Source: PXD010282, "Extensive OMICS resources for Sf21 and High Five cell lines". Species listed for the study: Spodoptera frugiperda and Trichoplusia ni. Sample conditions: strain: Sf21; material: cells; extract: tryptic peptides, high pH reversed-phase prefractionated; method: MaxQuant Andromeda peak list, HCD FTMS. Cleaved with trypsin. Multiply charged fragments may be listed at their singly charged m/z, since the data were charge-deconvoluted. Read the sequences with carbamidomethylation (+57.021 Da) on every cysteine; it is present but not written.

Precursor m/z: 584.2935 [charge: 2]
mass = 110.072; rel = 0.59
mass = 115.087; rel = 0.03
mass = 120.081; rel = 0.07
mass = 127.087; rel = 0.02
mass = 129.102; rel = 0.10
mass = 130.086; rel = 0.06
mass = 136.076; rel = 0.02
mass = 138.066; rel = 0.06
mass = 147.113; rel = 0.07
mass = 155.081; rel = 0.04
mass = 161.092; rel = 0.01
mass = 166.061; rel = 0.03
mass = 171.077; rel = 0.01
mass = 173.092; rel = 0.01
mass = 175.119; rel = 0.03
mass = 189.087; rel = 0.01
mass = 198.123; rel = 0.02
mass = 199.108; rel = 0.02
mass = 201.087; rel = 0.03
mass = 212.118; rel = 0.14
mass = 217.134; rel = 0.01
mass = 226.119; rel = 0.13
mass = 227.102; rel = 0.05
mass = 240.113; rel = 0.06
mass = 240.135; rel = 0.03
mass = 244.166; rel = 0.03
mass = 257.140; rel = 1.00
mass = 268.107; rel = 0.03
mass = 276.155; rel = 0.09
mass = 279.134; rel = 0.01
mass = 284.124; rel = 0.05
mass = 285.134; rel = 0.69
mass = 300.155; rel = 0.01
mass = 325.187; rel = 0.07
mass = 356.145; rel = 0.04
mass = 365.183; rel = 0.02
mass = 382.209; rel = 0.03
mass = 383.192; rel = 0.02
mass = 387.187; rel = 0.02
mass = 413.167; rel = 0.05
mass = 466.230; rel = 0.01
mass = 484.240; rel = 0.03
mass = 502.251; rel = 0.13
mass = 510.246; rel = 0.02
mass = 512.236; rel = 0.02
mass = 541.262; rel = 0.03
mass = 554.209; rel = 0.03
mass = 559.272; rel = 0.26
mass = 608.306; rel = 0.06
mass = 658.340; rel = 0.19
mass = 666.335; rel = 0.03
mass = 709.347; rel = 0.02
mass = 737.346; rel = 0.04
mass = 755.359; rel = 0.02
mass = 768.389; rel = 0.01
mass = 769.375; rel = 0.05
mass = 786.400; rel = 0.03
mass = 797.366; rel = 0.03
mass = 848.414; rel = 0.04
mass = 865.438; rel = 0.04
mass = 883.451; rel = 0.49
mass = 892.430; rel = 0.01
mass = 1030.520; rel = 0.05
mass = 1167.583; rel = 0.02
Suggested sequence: HFPQVGPEEK
Match probability: 0.99
Alternatives: none in contention
Error: +0.4 ppm
Bonds covered: 8 of 9
Observed mass: 1166.572 Da
Order not fixed by the main ion series: P7-E8
Assignments: 257.14 -> a(2) | 285.13 -> b(2) | 110.07 -> H immonium | 883.45 -> y(8) | 559.27 -> y(5) | 658.34 -> y(6) | 226.12 -> internal-PQ | 502.25 -> y(4) | 129.10 -> y(1)-H2O | 276.16 -> y(2) | 325.19 -> internal-PQV | 147.11 -> y(1) | 120.08 -> F immonium | 130.09 -> y(1)-NH3 | 608.31 -> internal-PQVGPE | 769.38 -> y(7)-NH3 | 1030.52 -> y(9) | 227.10 -> internal-PE | 284.12 -> internal-GPE | 413.17 -> internal-GPEE | 356.15 -> internal-PEE | 865.44 -> y(8)-H2O | 155.08 -> internal-GP | 382.21 -> internal-PQVG | 666.34 -> b(6) | 786.40 -> y(7) | 541.26 -> y(5)-H2O | 484.24 -> y(4)-H2O | 510.25 -> b(4) | 1167.58 -> parent | 127.09 -> internal-GP-CO | 387.19 -> y(3)-H2O | 198.12 -> internal-PQ-CO | 383.19 -> internal-VGPE | 199.11 -> internal-PE-CO | 892.43 -> b(8) | 768.39 -> y(7)-H2O